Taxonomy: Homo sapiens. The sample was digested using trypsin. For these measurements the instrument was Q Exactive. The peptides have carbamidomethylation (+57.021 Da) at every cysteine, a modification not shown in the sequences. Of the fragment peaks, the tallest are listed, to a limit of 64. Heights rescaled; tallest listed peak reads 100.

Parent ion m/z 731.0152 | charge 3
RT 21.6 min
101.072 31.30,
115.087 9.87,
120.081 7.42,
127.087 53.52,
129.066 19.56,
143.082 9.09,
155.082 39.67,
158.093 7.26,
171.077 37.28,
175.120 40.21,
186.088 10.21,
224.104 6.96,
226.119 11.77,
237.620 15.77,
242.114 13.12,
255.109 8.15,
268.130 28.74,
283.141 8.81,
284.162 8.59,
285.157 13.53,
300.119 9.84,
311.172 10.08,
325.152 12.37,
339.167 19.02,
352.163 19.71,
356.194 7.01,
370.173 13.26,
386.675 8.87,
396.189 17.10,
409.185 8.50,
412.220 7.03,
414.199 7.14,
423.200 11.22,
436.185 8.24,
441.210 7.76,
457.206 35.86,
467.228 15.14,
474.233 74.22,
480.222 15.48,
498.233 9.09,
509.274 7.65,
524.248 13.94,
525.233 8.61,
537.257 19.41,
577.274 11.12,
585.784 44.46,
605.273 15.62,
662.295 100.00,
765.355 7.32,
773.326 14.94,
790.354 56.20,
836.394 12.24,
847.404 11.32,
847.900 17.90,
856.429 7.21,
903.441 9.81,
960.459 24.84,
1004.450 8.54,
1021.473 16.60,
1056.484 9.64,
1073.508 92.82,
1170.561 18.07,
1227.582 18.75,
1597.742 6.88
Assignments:
175.120: y1 +R
474.233: y4 +P(ox)GE
237.620: y4++
605.273: y5 +M
662.295: y6 +G
790.354: y7 +Q
903.441: y8 +L
960.459: y9 +G
1073.508: y10 +P(ox)
537.257: y10++
1170.561: y11 +P
585.784: y11++
1227.582: y12 +G
847.404: y17++
129.066: b2 +GA
370.173: b5 +SGP
441.210: b6 +A
498.233: b7 +G
765.355: b10 +PP(ox)G
836.394: b11 +A
1021.473: b13 +QG
158.093: y1-NH3
457.206: y4-NH3
773.326: y7-NH3
386.675: y7-H2O++
1056.484: y10-NH3
255.109: b4-H2O
352.163: b5-H2O
423.200: b6-H2O
480.222: b7-H2O
577.274: b8-H2O
1004.450: b13-NH3
101.072: a2
127.087: GP-CO internal
143.082: P(ox)G-CO internal
155.082: GP internal
171.077: P(ox)G internal
186.088: QG internal
224.104: SGP-H2O internal
226.119: GPA internal
242.114: SGP internal
268.130: GPP(ox) internal
283.141: QGP internal
284.162: P(ox)GL internal
300.119: P(ox)GE internal
325.152: GPP(ox)G internal
339.167: AGPP(ox) internal
356.194: GLQG internal
396.189: QGPP(ox) internal
412.220: P(ox)GLQ internal
467.228: PP(ox)GAQ internal
509.274: PP(ox)GLQ internal
524.248: PP(ox)GAQG internal
847.900: y17++ 13C
Suggested sequence: GASGPAGPP(ox)GAQGPP(ox)GLQGMP(ox)GER (prob. 70%)
Precursor neutral mass: 2190.024 Da